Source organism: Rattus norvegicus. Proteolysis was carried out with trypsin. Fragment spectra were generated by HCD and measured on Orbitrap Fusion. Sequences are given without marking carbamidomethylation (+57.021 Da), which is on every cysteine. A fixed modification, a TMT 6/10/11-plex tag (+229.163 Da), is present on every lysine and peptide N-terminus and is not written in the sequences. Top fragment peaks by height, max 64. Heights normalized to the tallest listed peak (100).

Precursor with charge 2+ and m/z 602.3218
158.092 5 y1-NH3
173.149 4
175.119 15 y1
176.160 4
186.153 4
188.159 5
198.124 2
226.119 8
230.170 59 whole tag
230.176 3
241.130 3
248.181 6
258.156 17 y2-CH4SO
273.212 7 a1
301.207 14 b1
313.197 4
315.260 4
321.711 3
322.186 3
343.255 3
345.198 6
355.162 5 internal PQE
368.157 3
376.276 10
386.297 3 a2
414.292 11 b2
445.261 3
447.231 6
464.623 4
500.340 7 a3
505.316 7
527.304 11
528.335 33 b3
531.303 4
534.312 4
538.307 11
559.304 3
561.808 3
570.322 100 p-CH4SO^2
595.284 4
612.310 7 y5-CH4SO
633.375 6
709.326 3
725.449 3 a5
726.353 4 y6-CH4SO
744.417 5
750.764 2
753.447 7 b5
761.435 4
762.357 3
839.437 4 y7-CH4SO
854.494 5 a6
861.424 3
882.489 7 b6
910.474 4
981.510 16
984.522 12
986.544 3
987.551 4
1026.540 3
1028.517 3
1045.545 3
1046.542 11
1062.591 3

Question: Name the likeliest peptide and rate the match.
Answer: ALNPQEM[+15.9949]R
Confidence: firm

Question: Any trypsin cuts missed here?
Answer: None present.